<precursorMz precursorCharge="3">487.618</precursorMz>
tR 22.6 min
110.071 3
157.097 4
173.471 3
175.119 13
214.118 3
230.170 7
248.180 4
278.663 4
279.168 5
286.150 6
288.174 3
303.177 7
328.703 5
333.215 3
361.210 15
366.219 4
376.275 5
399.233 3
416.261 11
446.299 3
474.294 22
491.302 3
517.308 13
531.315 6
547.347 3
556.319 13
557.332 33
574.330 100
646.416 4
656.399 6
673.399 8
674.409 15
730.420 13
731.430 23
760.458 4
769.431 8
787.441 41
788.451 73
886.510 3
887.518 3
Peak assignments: [(175.119, "y1"), (303.177, "y2"), (416.261, "y3"), (517.308, "y4"), (574.330, "y5"), (673.399, "y6"), (730.420, "y7"), (787.441, "y8"), (886.510, "y9"), (361.210, "b1"), (474.294, "b2"), (674.409, "b4"), (731.430, "b5"), (788.451, "b6"), (887.518, "b7"), (286.150, "y2-NH3"), (399.233, "y3-NH3"), (556.319, "y5-H2O"), (278.663, "y5-H2O++"), (769.431, "y8-H2O"), (557.332, "b3-H2O"), (656.399, "b4-H2O"), (333.215, "a1"), (446.299, "a2"), (547.347, "a3"), (646.416, "a4"), (760.458, "a6"), (157.097, "int(VG)"), (214.118, "int(VGG)"), (230.170, "intact tag")]
Peptide candidates:
#1 (+229.16)-MITVGGVGTLQR | 99%
Modifications: a TMT 6/10/11-plex tag on the N-terminus | Explained intensity: 92% | Residues the ladder does not order: none

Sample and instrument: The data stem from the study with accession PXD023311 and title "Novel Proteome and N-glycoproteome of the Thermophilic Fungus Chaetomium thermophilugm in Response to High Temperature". In terms of species, the sample is from Thermochaetoides thermophila. Conditions of this sample: strain: CGMCC 3.17990; material: mycelium; medium: CCM medium; time: 3 days growth; temperature: 30, 50 and 55 °C mixed in one TMT set; fraction: 16. The protease used was trypsin. The instrument in this experiment was Q Exactive Plus; ions were fragmented by HCD.